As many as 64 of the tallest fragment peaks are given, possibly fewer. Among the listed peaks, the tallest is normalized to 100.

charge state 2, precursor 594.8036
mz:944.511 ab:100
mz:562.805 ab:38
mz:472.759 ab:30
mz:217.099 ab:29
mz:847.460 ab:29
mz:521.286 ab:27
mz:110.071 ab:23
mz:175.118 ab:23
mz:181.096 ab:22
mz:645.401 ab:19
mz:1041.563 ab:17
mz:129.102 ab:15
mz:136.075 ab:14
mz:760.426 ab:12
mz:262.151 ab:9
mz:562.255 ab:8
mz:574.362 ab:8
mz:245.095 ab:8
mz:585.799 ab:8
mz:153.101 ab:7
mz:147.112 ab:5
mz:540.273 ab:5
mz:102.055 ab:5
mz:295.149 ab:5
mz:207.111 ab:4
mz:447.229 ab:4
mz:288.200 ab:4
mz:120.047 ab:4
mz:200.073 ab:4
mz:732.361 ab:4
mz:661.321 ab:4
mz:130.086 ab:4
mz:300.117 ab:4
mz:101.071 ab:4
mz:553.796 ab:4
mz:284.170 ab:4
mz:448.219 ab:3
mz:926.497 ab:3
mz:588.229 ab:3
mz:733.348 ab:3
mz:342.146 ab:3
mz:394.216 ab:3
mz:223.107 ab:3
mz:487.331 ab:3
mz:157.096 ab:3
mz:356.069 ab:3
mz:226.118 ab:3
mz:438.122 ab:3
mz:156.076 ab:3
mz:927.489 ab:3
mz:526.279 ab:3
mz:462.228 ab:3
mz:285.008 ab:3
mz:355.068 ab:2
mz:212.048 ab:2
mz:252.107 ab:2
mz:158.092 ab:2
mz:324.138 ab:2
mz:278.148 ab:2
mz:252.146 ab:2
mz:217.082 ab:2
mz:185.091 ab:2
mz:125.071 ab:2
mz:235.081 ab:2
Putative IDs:
1. M[Oxidation]PPSDASALKR (almost certain)
Formula: C49H85N15O17S
Error: -3.5 ppm
Explained intensity: 68%
Protein match: Ribosomal protein S6 modification protein-related protein (VC_2333, Q9KPN3)
Protein positions: 200-210
Fragment annotation: 120.047 [a(1)], 157.096 [internal PS-CO], 158.092 [y(1)-NH3], 175.118 [y(1)], 181.096 [b(2)-CH4SO], 185.091 [internal PS], 217.099 [a(2)], 245.095 [b(2)], 278.148 [b(3)-CH4SO], 300.117 [internal PSD], 324.138 [b(3)-H2O], 342.146 [b(3)], 472.759 [y(9) 2+], 487.331 [y(4)], 521.286 [y(10) 2+], 562.805 [p-CH4SO 2+], 574.362 [y(5)], 585.799 [p-H2O 2+], 645.401 [y(6)], 760.426 [y(7)], 847.460 [y(8)], 926.497 [y(9)-H2O], 927.489 [y(9)-NH3], 944.511 [y(9)], 1041.563 [y(10)]

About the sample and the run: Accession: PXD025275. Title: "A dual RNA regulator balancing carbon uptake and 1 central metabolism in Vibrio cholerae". The analysed material came from Vibrio cholerae O1 biovar El Tor str. N16961. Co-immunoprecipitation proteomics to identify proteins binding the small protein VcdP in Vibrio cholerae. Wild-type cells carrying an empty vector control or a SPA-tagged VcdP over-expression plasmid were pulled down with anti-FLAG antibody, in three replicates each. Experimental condition: material: cell lysate immunoprecipitate; genotype: wild type with SPA-tagged vcdP over-expression plasmid; treatment: anti-FLAG pull-down; medium: LB; time: mid-log phase. Enzyme: trypsin. Fragmentation by HCD; spectra measured on Q Exactive Plus.